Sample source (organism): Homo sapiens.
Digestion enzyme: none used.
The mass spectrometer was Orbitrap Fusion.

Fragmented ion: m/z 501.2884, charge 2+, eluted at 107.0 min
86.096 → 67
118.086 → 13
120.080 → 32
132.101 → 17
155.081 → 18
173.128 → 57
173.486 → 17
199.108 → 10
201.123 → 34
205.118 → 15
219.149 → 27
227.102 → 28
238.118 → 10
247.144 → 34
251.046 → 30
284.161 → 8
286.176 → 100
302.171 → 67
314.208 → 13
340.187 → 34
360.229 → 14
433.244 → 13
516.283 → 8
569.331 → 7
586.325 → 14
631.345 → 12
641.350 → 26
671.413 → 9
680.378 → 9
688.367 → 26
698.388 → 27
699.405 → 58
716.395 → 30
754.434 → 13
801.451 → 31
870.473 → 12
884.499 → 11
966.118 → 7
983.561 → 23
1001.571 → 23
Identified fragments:
y1+	132.101
y3+	286.176
y4+	433.244
y6+	631.345
y7+	688.367
y8+	801.451
b2+	201.123
b3+	314.208
b6+	569.331
b7+	716.395
b9+	870.473
y5-H2O+	516.283
b7-H2O+	698.388
a2+	173.128
prec+	1001.571
int(GP)	155.081
int(PT)	199.108
imm(L/I)	86.096
imm(F)	120.080
Candidate sequences:
* SLLGPTFPGL (99%)
Chemical formula: C48H76N10O13
Calculated monoisotopic mass: 1000.5593 Da
Matched intensity: 54%
Backbone bonds with an ion: 6 of 9
Source protein: Androgen receptor (AR, P10275)
Protein's organism: Homo sapiens
Order taken from the database: S1-L2, P5-T6, P8-G9